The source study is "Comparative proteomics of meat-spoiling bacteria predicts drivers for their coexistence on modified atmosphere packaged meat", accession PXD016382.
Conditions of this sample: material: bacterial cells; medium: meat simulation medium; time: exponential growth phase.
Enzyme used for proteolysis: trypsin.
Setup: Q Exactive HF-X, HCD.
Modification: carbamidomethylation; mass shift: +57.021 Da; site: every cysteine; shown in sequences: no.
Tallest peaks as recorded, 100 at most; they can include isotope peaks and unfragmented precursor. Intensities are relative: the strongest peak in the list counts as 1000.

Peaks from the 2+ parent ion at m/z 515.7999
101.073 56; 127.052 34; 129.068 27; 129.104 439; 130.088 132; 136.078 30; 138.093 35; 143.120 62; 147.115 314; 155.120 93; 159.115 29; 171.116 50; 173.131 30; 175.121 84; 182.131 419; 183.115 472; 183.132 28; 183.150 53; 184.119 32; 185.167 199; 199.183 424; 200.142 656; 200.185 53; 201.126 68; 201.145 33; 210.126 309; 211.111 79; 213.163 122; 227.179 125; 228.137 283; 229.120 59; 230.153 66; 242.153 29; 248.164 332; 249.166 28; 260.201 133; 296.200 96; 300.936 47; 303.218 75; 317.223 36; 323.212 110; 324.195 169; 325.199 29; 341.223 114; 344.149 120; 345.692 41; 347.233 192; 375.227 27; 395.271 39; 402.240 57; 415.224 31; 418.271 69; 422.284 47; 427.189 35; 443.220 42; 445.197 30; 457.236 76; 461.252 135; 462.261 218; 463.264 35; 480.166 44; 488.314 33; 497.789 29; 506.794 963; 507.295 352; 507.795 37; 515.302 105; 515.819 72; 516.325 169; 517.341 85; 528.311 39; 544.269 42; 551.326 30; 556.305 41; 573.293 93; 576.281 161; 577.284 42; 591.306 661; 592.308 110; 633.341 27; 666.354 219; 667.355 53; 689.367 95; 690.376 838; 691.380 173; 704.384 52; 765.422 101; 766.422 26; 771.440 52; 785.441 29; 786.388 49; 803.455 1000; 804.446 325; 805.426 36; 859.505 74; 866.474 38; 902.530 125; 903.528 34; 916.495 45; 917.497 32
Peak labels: 147.115 y1, 248.164 y2, 347.233 y3, 462.261 y4, 591.306 y5, 690.376 y6, 345.692 y6++, 803.455 y7, 902.530 y8, 228.137 b2, 341.223 b3, 129.104 y1-H2O, 130.088 y1-NH3, 230.153 y2-H2O, 573.293 y5-H2O, 210.126 b2-H2O, 211.111 b2-NH3, 323.212 b3-H2O, 324.195 b3-NH3, 422.284 b4-H2O, 551.326 b5-H2O, 666.354 b6-H2O, 765.422 b7-H2O, 866.474 b8-H2O, 101.073 a1, 200.142 a2, 506.794 p-H2O++, 173.131 int VT-CO, 183.115 int VT-H2O, 185.167 int VI-CO, 201.126 int VT, 213.163 int VI, 229.120 int VE, 344.149 int VED, 443.220 int VEDV, 445.197 int EDVT, 457.236 int IVED, 184.119 int VT-H2O isotope, 201.145 a2 isotope, 249.166 y2 isotope, 325.199 b3-NH3 isotope, 463.264 y4 isotope, 507.295 p-H2O++ isotope, 507.795 p-H2O++ 2nd isotope, 592.308 y5 isotope, 667.355 b6-H2O isotope, 691.380 y6 isotope, 766.422 b7-H2O isotope, 903.528 y8 isotope
Best candidate: QVIVEDVTK [99%]
Molecular formula: C45H79N11O16
Precursor error: +14.2 ppm
Explained intensity: 71%
Bond coverage: 8 of 8
Protein: Large ribosomal subunit protein uL10 (rplJ, A0A2R7ZTL2)
Residues: 10-18
Residues the ladder does not order: none